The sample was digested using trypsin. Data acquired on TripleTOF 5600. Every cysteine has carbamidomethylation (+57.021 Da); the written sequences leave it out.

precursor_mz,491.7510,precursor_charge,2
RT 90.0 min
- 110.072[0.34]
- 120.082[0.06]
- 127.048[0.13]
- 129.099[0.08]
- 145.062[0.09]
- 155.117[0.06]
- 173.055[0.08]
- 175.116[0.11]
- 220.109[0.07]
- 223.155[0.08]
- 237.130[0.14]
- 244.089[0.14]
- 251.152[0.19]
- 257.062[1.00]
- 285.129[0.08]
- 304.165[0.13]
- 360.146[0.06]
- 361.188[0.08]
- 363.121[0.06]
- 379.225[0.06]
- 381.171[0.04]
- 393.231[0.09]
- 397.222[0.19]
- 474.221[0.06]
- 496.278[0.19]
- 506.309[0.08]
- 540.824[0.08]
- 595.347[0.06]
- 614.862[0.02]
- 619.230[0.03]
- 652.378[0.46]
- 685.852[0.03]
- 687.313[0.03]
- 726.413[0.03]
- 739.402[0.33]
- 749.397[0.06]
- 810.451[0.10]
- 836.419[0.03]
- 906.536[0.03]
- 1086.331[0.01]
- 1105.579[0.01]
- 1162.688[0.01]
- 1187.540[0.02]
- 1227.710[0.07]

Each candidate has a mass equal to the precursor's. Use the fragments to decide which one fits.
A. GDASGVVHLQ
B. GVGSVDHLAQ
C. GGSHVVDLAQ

A, i.e. GDASGVVHLQ.

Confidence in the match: 0.99
Fragment matches:
110.072  imm H
145.062  a2
173.055  b2
244.089  b3
397.222  y3
496.278  y4
595.347  y5
652.378  y6
739.402  y7
810.451  y8
836.419  b9